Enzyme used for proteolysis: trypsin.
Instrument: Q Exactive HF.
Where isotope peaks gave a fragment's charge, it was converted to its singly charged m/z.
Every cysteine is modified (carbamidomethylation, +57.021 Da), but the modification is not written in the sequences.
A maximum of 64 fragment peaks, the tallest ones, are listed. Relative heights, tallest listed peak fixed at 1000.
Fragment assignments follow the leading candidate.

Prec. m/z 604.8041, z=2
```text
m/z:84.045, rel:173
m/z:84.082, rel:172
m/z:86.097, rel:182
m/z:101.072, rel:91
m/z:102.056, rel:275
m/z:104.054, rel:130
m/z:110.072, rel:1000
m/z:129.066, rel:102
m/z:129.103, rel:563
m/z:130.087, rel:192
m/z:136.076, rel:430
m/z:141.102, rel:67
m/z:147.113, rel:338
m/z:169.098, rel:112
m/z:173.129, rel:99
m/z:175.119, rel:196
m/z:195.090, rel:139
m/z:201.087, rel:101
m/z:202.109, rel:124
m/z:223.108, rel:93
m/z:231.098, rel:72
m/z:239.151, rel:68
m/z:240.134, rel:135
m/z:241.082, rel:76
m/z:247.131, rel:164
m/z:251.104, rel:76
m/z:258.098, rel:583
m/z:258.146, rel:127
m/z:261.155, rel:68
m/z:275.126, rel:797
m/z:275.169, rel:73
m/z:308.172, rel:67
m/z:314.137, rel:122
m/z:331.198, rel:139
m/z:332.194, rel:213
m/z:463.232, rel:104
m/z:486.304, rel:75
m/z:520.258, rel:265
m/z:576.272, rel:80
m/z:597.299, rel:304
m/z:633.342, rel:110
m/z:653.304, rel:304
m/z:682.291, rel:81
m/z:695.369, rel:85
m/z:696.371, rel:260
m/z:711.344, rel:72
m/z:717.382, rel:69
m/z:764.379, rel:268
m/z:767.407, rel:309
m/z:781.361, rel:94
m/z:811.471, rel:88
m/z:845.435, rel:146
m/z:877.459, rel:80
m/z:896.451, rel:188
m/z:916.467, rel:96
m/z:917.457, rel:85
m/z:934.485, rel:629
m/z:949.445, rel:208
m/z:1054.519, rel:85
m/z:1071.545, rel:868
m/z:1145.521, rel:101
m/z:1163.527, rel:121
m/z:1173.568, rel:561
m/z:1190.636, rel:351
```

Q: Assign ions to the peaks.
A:
84.05: imm. Q-NH3
84.08: imm. K-NH3
86.10: imm. L/I
101.07: imm. Q
104.05: imm. M
110.07: imm. H
129.10: y1-H2O
130.09: y1-NH3
147.11: y1
195.09: internal HG
247.13: a2
258.15: y2-NH3
275.13: b2
275.17: y2
308.17: internal HGI
314.14: b3-H2O
332.19: y3
463.23: y4
520.26: y5
576.27: b5
633.34: y6
764.38: y7
877.46: y8
917.46: y9-NH3
934.49: y9
1054.52: y10-NH3
1071.55: y10

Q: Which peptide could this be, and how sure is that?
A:
* HHGIMIGMGQK 0.99

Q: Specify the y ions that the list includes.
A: y1, y2, y3, y4, y5, y6, y7, y8, y9 and y10.